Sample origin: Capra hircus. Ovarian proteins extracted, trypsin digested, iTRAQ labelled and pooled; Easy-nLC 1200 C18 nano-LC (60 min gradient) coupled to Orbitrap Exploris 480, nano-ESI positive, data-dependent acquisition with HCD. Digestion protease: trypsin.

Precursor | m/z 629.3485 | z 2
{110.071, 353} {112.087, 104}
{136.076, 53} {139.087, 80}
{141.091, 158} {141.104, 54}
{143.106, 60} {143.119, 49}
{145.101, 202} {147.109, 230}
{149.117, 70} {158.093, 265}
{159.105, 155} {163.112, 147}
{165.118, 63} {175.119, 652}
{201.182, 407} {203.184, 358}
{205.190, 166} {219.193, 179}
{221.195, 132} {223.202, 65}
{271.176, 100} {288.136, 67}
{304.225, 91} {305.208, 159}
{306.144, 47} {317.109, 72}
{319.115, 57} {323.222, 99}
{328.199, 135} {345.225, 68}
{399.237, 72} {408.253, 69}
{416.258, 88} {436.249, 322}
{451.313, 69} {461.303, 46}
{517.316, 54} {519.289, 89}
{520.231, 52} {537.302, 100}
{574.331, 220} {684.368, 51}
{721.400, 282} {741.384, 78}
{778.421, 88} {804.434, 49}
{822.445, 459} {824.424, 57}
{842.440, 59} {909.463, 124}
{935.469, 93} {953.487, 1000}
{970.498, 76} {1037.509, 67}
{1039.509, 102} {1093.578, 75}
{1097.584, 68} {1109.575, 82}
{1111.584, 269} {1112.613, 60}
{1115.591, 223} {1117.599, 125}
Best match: (itraq8)-MTFGTAGLR - 99%
PTMs: an iTRAQ 8-plex tag on the N-terminus
Calculated mass: 1256.6854 Da
Error: -2.3 ppm
Bond coverage: 8 of 8
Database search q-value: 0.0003
Measured neutral mass: 1256.682 Da
Stretches of unproven order: none
Marked peaks:
{110.071, 353}[?] {112.087, 104}[R-NH3 immonium]
{136.076, 53}[?] {139.087, 80}[?]
{141.091, 158}[?] {141.104, 54}[?]
{143.106, 60}[?] {143.119, 49}[?]
{145.101, 202}[?] {147.109, 230}[?]
{149.117, 70}[?] {158.093, 265}[y1-NH3]
{159.105, 155}[?] {163.112, 147}[?]
{165.118, 63}[?] {175.119, 652}[y1]
{201.182, 407}[?] {203.184, 358}[?]
{205.190, 166}[?] {219.193, 179}[?]
{221.195, 132}[?] {223.202, 65}[?]
{271.176, 100}[y2-NH3] {288.136, 67}[internal-TFG-H2O]
{304.225, 91}[?] {305.208, 159}[?]
{306.144, 47}[internal-TFG] {317.109, 72}[?]
{319.115, 57}[?] {323.222, 99}[?]
{328.199, 135}[y3-NH3] {345.225, 68}[y3]
{399.237, 72}[y4-NH3] {408.253, 69}[a1]
{416.258, 88}[y4] {436.249, 322}[b1]
{451.313, 69}[?] {461.303, 46}[?]
{517.316, 54}[y5] {519.289, 89}[b2-H2O]
{520.231, 52}[?] {537.302, 100}[b2]
{574.331, 220}[y6] {684.368, 51}[b3]
{721.400, 282}[y7] {741.384, 78}[b4]
{778.421, 88}[?] {804.434, 49}[y8-H2O]
{822.445, 459}[y8] {824.424, 57}[b5-H2O]
{842.440, 59}[b5] {909.463, 124}[?]
{935.469, 93}[?] {953.487, 1000}[?]
{970.498, 76}[b7] {1037.509, 67}[?]
{1039.509, 102}[?] {1093.578, 75}[?]
{1097.584, 68}[?] {1109.575, 82}[?]
{1111.584, 269}[?] {1112.613, 60}[?]
{1115.591, 223}[?] {1117.599, 125}[?]